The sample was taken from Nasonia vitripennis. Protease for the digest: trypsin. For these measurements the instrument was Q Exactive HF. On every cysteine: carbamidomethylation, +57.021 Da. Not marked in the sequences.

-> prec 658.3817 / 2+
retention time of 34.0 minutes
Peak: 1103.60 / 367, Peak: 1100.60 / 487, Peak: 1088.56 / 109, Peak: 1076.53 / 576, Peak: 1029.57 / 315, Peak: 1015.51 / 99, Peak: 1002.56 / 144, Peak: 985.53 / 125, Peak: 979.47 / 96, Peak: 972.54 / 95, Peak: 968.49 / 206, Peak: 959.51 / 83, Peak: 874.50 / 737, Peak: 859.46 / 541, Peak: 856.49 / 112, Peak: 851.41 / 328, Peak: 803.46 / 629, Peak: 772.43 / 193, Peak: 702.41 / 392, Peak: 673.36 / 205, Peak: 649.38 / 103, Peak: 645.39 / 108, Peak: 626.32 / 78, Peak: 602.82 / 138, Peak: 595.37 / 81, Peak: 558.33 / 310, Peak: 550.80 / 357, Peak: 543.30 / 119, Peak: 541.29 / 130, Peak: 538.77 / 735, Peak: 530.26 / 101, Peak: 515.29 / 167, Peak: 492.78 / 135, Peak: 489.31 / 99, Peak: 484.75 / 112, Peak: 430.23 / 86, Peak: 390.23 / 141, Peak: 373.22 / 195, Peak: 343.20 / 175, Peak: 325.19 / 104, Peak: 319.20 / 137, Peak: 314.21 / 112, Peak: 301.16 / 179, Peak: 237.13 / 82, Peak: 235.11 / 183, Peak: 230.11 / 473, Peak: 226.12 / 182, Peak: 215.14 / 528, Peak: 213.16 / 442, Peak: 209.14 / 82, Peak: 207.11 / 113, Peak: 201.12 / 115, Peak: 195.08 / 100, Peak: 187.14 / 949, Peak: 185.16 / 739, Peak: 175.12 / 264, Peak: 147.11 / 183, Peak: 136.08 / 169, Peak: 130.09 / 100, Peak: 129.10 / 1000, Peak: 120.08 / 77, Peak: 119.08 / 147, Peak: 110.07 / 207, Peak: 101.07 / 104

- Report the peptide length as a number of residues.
  Number of residues: 14.

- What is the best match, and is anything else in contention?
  {"LVTQATGGVVATAK": "99%"}

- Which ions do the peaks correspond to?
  {"101.07": "imm Q", "129.10": "y1-H2O", "130.09": "y1-NH3", "147.11": "y1", "185.16": "a2", "201.12": "y2-NH3", "213.16": "b2", "230.11": "internal ATG", "314.21": "b3", "319.20": "y3", "343.20": "y8-NH3^2+", "390.23": "y4", "492.78": "y11-H2O^2+", "543.30": "y12-H2O^2+", "645.39": "y7", "649.38": "prec-H2O^2+", "702.41": "y8", "803.46": "y9", "856.49": "y10-H2O", "874.50": "y10", "985.53": "y11-NH3", "1002.56": "y11", "1103.60": "y12"}
Looks chimeric with: TLAGLSVDGKPTR (2+), giving y1 175.12, b2 215.14, y3 373.22, y5 558.33, y6 673.36, y7 772.43, y8 859.46, y9 972.54, y10 1029.57, y11 1100.60